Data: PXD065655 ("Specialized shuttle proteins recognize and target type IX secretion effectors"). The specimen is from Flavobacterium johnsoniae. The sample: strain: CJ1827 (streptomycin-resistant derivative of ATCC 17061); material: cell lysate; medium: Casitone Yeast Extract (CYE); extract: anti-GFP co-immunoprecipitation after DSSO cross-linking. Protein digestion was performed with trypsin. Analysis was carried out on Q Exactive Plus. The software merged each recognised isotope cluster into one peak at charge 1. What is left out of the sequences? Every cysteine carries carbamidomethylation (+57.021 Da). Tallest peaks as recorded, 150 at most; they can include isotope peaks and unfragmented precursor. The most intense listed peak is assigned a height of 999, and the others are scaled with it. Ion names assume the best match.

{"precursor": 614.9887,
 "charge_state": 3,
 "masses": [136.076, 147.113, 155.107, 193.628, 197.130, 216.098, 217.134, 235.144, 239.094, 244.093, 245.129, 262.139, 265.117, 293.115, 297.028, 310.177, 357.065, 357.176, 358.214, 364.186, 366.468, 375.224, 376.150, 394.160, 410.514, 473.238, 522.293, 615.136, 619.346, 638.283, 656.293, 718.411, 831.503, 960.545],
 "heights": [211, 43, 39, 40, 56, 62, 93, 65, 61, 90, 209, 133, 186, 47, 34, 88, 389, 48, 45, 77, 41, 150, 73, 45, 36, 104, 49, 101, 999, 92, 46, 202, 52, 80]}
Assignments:
136.076  Y immonium
147.113  y1
197.130  internal VP
216.098  internal NE-CO
217.134  internal PF-CO
244.093  internal NE
245.129  internal PF
262.139  y2
265.117  a2
293.115  b2
310.177  y5(2+)
357.176  internal INE
358.214  internal PFI
364.186  internal TYV
375.224  y3
376.150  b3-H2O
394.160  b3
473.238  internal PFID
522.293  y4
619.346  y5
638.283  b5-H2O
656.293  b5
718.411  y6
831.503  y7
960.545  y8
Top hit: YETYVINELVPFIDK [99%]
Molecular formula: C88H131N17O26
Mass error: -0.5 ppm
Intensity explained: 80%
Bond coverage: 11 of 14
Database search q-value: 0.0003
Protein match: S-formylglutathione hydrolase FrmB (SAMN05444388_102370, A0A1M5J3D3)
Position in protein: 109-123
Neutral mass: 1841.944 Da